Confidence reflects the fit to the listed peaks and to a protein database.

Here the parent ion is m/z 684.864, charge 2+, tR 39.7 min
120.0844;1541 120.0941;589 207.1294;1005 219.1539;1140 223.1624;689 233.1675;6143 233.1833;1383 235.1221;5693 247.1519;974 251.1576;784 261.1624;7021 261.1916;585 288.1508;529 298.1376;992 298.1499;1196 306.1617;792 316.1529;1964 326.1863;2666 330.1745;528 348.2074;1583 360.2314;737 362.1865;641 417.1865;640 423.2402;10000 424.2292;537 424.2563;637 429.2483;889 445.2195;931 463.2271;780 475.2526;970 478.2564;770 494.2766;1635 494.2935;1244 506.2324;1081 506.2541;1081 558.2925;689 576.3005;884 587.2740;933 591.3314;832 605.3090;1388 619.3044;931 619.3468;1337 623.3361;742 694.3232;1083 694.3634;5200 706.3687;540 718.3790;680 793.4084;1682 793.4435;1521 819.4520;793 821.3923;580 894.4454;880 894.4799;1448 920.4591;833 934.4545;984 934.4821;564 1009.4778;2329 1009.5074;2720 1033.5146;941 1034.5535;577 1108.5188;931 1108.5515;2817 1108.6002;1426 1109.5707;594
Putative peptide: IFVDTVAEAPHIG (confidence 0.99)
Modified residues: none | Intensity explained: 60% | Backbone bonds with an ion: 8 of 12 | Protein: Subtilisin-chymotrypsin inhibitor WSCI (ICIW, A0A8J8Y7H3) | Protein positions: 58-70 | Taxon: Zea mays | Measured neutral mass: 1367.713 Da
Annotated peaks: 326.1863 y3+ +HIG, 423.2402 y4+ +P, 494.2766 y5+ +A, 694.3634 y7+ +AE, 793.4435 y8+ +V, 894.4799 y9+ +T, 1009.5074 y10+ +D, 261.1624 b2+ +IF, 360.2314 b3+ +V, 475.2526 b4+ +D, 576.3005 b5+ +T, 605.3090 y6-H2O+, 558.2925 b5-H2O+, 233.1675 a2+, 207.1294 int PH-CO, 235.1221 int PH, 251.1576 int HI, 298.1376 int EAP, 306.1617 int APH, 316.1529 int VDT, 348.2074 int PHI, 463.2271 int FVDT, 120.0844 imm. F

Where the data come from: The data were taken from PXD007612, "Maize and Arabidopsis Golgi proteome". Species listed for the study: Arabidopsis thaliana and Zea mays. Digested with trypsin. Mass spectrometer used: TripleTOF 5600.